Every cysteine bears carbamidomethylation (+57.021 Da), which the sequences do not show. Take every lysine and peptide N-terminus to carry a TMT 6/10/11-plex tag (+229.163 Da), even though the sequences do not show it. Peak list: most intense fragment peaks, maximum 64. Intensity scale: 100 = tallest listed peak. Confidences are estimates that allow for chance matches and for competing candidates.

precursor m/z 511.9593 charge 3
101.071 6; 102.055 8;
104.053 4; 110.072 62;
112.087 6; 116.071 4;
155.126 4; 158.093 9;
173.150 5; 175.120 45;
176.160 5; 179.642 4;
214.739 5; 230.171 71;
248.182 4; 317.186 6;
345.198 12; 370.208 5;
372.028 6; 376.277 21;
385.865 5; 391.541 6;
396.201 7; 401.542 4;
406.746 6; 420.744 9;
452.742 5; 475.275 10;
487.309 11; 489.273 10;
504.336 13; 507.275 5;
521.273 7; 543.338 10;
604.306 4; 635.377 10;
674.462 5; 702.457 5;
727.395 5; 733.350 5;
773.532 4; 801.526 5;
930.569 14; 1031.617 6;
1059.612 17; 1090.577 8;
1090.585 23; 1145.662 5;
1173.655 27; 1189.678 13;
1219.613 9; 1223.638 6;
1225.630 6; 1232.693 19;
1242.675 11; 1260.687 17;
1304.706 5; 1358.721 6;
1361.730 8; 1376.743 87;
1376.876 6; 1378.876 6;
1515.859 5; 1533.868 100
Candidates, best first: {"DKVEENSVR": 0.99}
Modified residues: only the fixed ones; Calculated mass: 1532.8564 Da; Precursor error: -0.2 ppm; Explained intensity: 48%; Backbone bonds with an ion: 8 of 8; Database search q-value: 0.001; Protein match: PHD finger protein 3 (PHF3, Q92576); Protein's organism: Homo sapiens; Precursor neutral mass: 1532.856 Da; Residues the ladder does not order: none
Ions assigned: 102.055 = Imm-E | 112.087 = Imm-R-NH3 | 158.093 = y1-NH3 | 175.120 = y1 | 230.171 = tag ion | 345.198 = b1 | 604.306 = y5 | 674.462 = a2 | 702.457 = b2 | 733.350 = y6 | 773.532 = a3 | 801.526 = b3 | 930.569 = b4 | 1031.617 = a5 | 1059.612 = b5 | 1145.662 = a6 | 1173.655 = b6 | 1189.678 = y8 | 1232.693 = a7 | 1242.675 = b7-H2O | 1260.687 = b7 | 1533.868 = precursor

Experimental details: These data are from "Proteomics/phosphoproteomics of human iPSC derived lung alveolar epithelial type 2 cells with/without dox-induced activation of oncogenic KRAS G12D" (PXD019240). Organism(s): Homo sapiens. Experimental condition: strain: iPSC line with NKX2-1 GFP and SFTPC tdTomato reporters; material: iPSC-derived alveolar epithelial type 2 cells; genotype: doxycycline-inducible KRAS G12D in AAVS1; extract: whole proteome; tmt mix: doxycycline vs vehicle. Proteolysis: trypsin. Instrument: Q Exactive HF-X. Processing: isotope clusters collapsed and converted to charge 1; other peaks left as measured.